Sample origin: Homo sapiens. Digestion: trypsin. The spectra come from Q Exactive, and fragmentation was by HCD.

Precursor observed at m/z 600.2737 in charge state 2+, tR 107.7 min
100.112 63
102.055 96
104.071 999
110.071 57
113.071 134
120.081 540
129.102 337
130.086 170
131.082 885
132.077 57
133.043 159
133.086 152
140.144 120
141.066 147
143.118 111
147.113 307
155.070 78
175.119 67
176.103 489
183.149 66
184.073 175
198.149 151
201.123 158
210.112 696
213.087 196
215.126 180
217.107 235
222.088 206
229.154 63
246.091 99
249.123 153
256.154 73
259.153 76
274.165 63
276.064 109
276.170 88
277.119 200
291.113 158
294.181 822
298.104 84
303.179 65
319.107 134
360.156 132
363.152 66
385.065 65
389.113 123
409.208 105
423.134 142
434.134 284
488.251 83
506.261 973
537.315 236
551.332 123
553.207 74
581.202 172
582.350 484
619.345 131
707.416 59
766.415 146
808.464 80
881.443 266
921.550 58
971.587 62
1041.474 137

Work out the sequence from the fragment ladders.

Precursor at m/z 600.2737 and 2+, hence neutral mass 1198.533 Da.

We read the y series from the C-terminus, starting from water plus a proton (19.018):
y1 147.113: +128.095 = K
y2 294.181: +147.068 = F
y3 409.208: +115.027 = D
y4 506.261: +97.053 = P
y5 619.345: +113.084 = L/I
y6 766.415: +147.070 = F
y7 881.443: +115.028 = D
y8 1041.474: +160.031 = C(+57.02)
From the final y ion to the full peptide (MH+): 158.07 = T with the terminal +57.02

The b-ion series, read from the N-terminus, with a start of 1.007 (one proton):
b? 319.107: +318.100 = residues not identified by this step
b? 434.134: +115.027 = D
b? 581.202: +147.068 = F

This spectrum was matched to (cam)-TC(cam)DFLPDFK, which has a computed mass of 1198.533 Da. The ladders do not distinguish L from I.

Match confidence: probable, 90%
Peak identities:
| m/z | ion |
|---|---|
| 147.113 | y1+ |
| 294.181 | y2+ |
| 409.208 | y3+ |
| 506.261 | y4+ |
| 619.345 | y5+ |
| 766.415 | y6+ |
| 881.443 | y7+ |
| 1041.474 | y8+ |
| 319.107 | b2+ |
| 434.134 | b3+ |
| 581.202 | b4+ |
| 129.102 | y1-H2O+ |
| 130.086 | y1-NH3+ |
| 276.170 | y2-H2O+ |
| 488.251 | y4-H2O+ |
| 131.082 | a1+ |
| 291.113 | a2+ |
| 553.207 | a4+ |
| 213.087 | int PD |
| 276.064 | int C(cam)D |
| 360.156 | int PDF |
| 423.134 | int C(cam)DF |
| 120.081 | F immonium |
| 133.043 | C(cam) immonium |